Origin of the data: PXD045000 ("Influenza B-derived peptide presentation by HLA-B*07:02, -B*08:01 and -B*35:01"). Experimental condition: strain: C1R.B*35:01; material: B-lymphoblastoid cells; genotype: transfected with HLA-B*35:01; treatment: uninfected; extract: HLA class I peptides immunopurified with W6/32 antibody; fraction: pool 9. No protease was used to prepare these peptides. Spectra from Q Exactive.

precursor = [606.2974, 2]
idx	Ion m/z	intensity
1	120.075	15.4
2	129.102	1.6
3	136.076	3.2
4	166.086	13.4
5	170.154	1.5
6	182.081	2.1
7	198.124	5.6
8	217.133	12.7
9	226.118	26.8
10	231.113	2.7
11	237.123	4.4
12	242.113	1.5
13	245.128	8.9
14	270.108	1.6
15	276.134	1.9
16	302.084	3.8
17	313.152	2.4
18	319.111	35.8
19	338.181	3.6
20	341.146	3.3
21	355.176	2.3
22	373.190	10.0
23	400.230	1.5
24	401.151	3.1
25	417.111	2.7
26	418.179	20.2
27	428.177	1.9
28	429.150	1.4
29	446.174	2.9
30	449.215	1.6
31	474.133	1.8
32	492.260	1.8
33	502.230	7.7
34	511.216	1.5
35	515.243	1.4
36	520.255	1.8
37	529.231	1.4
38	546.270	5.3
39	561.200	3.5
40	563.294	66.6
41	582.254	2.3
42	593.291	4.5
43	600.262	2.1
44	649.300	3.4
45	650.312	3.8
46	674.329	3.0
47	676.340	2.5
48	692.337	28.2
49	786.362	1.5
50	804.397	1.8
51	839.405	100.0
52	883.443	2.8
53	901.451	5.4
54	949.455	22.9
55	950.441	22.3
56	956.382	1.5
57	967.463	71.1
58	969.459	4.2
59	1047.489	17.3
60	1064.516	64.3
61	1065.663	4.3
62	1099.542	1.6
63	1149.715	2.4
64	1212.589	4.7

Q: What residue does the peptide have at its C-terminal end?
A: Tyrosine, i.e. Y.

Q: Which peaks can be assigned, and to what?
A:
* 182.081 = y1 +Y
* 338.181 = y2 +R
* 563.294 = y4 +PQ
* 692.337 = y5 +E
* 839.405 = y6 +F
* 967.463 = y7 +Q
* 1064.516 = y8 +P
* 245.128 = b2 +FP
* 373.190 = b3 +Q
* 520.255 = b4 +F
* 649.300 = b5 +E
* 449.215 = y3-NH3
* 546.270 = y4-NH3
* 674.329 = y5-H2O
* 949.455 = y7-H2O
* 950.441 = y7-NH3
* 1047.489 = y8-NH3
* 355.176 = b3-H2O
* 217.133 = a2
* 492.260 = a4
* 198.124 = int. PQ-CO
* 226.118 = int. PQ
* 276.134 = int. QF
* 502.230 = int. PQFE
* 136.076 = imm(Y)

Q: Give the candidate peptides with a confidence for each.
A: FPQFEPQRY
Conf.: 99%

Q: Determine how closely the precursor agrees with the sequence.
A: Calc. m/z 606.2958, error +2.6 ppm.

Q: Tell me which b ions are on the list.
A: b2, b3, b4 and b5.

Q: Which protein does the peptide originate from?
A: E3 ubiquitin ligase TRAF3IP2 (TRAF3IP2, O43734), residues 245 to 253.